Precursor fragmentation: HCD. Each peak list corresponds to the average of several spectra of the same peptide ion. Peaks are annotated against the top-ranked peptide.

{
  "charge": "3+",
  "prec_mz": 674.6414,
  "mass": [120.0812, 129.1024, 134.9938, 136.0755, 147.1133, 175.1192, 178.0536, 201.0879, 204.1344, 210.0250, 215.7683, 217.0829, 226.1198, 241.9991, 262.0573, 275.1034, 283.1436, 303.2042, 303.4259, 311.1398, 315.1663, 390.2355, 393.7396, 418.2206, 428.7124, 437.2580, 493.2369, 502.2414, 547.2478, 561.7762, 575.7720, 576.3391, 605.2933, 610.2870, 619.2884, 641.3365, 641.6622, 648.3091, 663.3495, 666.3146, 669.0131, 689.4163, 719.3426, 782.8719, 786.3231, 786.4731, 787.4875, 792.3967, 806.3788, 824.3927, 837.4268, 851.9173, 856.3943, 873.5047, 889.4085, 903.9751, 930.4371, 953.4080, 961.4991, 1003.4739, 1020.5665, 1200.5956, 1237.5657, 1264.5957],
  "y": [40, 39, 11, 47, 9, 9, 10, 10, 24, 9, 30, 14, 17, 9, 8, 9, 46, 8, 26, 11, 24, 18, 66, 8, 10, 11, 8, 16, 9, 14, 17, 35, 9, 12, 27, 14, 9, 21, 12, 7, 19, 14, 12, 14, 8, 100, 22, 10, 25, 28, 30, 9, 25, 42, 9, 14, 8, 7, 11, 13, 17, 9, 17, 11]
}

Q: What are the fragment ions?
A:
- 120.0812: F immonium
- 136.0755: Y immonium
- 175.1192: y1
- 283.1436: a2
- 311.1398: b2
- 418.2206: y3
- 575.7720: y10-NH3++
- 648.3091: y5
- 719.3426: y6
- 782.8719: y14++
- 806.3788: y7
- 824.3927: y15-CH4SO++
- 856.3943: y15++
- 889.4085: y8-CH4SO
- 953.4080: y8
- 1200.5956: y11-CH4SO
- 1264.5957: y11

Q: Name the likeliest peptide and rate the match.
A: YFM(ox)GDKPTLM(ox)SATEWGR (99%)

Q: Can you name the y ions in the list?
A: y1, y3, y5, y6, y7, y8, y11, y14 and y15.

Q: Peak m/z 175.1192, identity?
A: Assignment for m/z 175.1192: y1, i.e. the last residue (R), charge 1+.

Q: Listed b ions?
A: b2.

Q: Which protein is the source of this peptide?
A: Soluble lytic murein transglycosylase (slt, P0AGC3), residues 627 to 643.